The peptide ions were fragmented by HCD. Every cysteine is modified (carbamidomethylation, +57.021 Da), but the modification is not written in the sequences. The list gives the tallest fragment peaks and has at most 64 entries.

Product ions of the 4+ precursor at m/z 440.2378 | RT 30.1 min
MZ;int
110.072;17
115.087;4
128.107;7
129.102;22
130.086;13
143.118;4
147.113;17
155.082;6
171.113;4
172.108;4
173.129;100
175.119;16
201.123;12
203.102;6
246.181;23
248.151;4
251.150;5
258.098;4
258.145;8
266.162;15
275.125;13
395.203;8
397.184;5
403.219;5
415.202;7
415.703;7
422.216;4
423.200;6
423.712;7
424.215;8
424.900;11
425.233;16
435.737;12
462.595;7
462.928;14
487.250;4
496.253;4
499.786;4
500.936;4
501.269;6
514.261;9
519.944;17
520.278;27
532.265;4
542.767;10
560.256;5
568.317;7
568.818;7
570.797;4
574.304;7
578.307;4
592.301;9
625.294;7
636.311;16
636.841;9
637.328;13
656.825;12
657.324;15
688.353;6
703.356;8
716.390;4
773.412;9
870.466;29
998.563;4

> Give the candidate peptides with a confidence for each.
SLGN[+0.9840]IHHKPGGGQVEVK
Confidence: very likely

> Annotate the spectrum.
immonium H: 110.07
y(1)-H2O: 129.10
y(1)-NH3: 130.09
internal LG-CO: 143.12
y(1): 147.11
internal PG: 155.08
internal LG: 171.11
a(2): 173.13
b(2): 201.12
y(2): 246.18
internal IH: 251.15
b(3): 258.15
internal HK: 266.16
internal HH: 275.13
internal PGGGQ: 397.18
internal HHK: 403.22
internal GN[+0.9840]IH: 423.20
y(12) 3+: 424.90
y(12) 3+ M+1: 425.23
y(9) 2+: 435.74
y(13) 3+: 462.60
internal PGGGQV: 496.25
y(10) 2+: 499.79
y(14) 3+: 500.94
y(14) 3+ M+1: 501.27
y(15) 3+: 519.94
y(15) 3+ M+1: 520.28
y(11) 2+: 568.32
y(11) 2+ M+1: 568.82
y(12) 2+: 636.84
y(7): 716.39
y(8): 773.41
y(9): 870.47
y(10): 998.56